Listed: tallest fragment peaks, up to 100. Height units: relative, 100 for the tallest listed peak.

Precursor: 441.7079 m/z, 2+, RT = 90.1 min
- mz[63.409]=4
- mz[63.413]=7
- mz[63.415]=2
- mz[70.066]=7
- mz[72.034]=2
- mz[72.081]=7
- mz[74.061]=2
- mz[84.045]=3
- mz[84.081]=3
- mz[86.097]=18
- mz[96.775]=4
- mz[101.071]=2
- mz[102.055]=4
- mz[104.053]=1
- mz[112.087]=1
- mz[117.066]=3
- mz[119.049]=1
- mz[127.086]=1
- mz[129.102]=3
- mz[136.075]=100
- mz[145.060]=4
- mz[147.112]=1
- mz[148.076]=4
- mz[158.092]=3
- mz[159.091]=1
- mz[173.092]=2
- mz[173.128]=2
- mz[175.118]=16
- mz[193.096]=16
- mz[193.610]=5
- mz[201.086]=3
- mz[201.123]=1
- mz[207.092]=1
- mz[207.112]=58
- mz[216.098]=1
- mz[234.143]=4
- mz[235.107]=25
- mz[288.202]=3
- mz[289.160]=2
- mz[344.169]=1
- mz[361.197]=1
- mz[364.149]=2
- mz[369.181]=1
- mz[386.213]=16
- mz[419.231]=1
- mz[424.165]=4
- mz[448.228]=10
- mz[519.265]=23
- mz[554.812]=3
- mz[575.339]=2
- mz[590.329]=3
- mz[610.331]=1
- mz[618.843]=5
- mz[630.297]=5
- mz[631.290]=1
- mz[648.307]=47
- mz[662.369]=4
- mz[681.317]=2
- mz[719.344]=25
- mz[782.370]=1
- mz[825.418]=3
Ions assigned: immonium Y at 136.075 | a2+ at 207.112 | y5+ at 648.307 | y6+ at 719.344 | b2+ at 235.107 | y4+ at 519.265 | y1+ at 175.118 | y3+ at 448.228 | y5-H2O+ at 630.297 | immonium E at 102.055 | int. AE at 201.086 | y1-NH3+ at 158.092 | immonium E-H2O at 84.045 | int. AE-CO at 173.092 | b3+ at 364.149 | y2-NH3+ at 344.169 | y2+ at 361.197 | immonium R-NH3 at 112.087 | immonium W at 159.091
Top hit: YAEASWR
Estimated probability: 0.99
Mods: none | Chemical formula: C40H55N11O12 | Monoisotopic mass: 881.4032 Da | Bond coverage: 6 of 6 | Precursor neutral mass: 881.401 Da

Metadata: Cleaved with trypsin. Which instrument and fragmentation? Q Exactive and HCD.